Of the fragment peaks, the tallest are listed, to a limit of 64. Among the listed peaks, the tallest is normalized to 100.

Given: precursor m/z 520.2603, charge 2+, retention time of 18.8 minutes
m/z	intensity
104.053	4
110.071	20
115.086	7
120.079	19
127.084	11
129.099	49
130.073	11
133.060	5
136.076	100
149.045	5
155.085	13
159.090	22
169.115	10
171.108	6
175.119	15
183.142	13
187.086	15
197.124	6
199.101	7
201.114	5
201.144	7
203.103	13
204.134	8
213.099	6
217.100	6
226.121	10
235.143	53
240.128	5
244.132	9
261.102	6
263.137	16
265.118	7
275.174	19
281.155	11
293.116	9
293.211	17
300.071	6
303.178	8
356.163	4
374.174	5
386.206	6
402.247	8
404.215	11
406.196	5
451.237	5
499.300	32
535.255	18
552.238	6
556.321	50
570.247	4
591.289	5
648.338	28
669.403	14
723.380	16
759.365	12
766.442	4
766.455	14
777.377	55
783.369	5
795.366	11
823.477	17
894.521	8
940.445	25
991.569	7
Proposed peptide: VYELMEAGK (0.99)
Modifications: none
Formula: C46H74N10O15S
Precursor mass error: +0.4 ppm
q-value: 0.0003
Precursor neutral mass: 1038.506 Da
Order taken from the database: G8-K9
Explained peaks:
- 204.13: y2
- 275.17: y3
- 404.22: y4
- 535.26: y5
- 648.34: y6
- 777.38: y7
- 940.45: y8
- 263.14: b2
- 386.21: y4-H2O
- 759.37: y7-H2O
- 374.17: b3-H2O
- 235.14: a2
- 406.20: int. YEL
- 104.05: imm(M)
- 136.08: imm(Y)
Another precursor seems to contribute: GETGPAGPAGPIGPVGAR, 3+, precursor 520.94. Ions: y1 175.12, y3 303.18, y4 402.25, y5 499.30, y6 556.32, y7 669.40, y8 766.46, b10 795.37, y9 823.48, y10 894.52, y11 991.57

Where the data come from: Enzyme: trypsin.